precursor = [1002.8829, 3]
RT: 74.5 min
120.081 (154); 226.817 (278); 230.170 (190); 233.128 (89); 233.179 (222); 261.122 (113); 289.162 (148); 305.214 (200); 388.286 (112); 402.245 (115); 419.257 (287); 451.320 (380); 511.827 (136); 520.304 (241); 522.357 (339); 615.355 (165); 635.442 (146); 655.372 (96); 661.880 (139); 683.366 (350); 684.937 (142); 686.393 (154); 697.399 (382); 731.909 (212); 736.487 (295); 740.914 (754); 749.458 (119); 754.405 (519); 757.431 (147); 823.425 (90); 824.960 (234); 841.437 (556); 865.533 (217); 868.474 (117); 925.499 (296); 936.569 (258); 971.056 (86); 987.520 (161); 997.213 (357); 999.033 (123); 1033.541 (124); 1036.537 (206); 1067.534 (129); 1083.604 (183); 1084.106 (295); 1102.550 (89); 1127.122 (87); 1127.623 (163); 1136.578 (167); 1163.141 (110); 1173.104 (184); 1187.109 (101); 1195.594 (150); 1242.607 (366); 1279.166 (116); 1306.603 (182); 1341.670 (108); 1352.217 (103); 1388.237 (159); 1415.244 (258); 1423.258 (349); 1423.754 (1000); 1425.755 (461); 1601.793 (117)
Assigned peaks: {"451.320": "y1 +K[TMTpro]", "522.357": "y2 +A", "635.442": "y3 +L", "736.487": "y4 +T", "865.533": "y5 +E", "936.569": "y6 +A", "684.937": "y7++ +K[TMTpro]", "749.458": "y8++ +E", "1083.604": "y13++", "1127.122": "y14++ +S", "419.257": "b1 +[TMTpro]-N", "520.304": "b2 +T", "683.366": "b3 +Y", "754.405": "b4 +A", "841.437": "b5 +S", "1067.534": "b7 +PE", "1195.594": "b8 +Q", "823.425": "b5-H2O", "655.372": "a3", "997.213": "p-NH3+++", "305.214": "intact tag", "1084.106": "y13++ 13C", "1127.623": "y14++ 13C"}
Best match: [TMTpro]-NTYASPEQWQEK[TMTpro]AETLAK[TMTpro] [99%]
Backbone bonds with an ion: 15 of 17; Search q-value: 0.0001; Measured neutral mass: 3005.627 Da

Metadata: Cleaved with trypsin. Mass spectrometer: Orbitrap Fusion Lumos.